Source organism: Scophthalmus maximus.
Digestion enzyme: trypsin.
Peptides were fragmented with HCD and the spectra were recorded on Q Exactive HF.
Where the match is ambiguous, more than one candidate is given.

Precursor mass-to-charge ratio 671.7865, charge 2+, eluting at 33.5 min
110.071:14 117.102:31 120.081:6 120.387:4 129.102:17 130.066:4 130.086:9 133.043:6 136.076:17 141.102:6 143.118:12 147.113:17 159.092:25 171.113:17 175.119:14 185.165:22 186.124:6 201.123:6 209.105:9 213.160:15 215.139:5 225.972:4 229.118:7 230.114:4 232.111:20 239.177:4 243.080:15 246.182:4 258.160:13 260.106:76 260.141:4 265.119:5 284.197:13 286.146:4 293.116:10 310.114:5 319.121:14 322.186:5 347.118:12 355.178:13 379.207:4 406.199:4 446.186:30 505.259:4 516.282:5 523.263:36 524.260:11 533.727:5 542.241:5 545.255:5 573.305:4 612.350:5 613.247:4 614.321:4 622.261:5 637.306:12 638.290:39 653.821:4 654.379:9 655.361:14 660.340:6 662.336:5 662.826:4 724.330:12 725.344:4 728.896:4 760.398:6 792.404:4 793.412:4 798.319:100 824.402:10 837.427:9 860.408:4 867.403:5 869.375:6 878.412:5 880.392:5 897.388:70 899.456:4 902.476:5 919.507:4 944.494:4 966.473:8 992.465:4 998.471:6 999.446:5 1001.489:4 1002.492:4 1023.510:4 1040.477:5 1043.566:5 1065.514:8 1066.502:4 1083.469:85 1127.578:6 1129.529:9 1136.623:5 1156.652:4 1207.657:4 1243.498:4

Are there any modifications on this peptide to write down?
Yes. Mods: carbamidomethylation on C2, carbamidomethylation on C5 and deamidation on N6.

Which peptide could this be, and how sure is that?
VC(cam)WVC(cam)N(deam)GSGFR
Posterior probability: 99%

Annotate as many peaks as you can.
120.081 immonium F; 133.043 immonium C(cam); 159.092 immonium W; 175.119 y1; 232.111 a2; 260.106 b2; 319.121 int C(cam)W-CO; 322.186 y2; 347.118 int C(cam)W; 379.207 y3; 446.186 b3; 523.263 y5; 533.727 y9-NH3^2; 542.241 y9^2; 545.255 b4; 613.247 y10-H2O^2; 638.290 y6; 798.319 y7; 897.388 y8; 1083.469 y9; 1243.498 y10

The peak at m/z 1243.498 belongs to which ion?
Identity of m/z 1243.498: y10 - the last 10 residues (CWVCNGSGFR), charge 1+.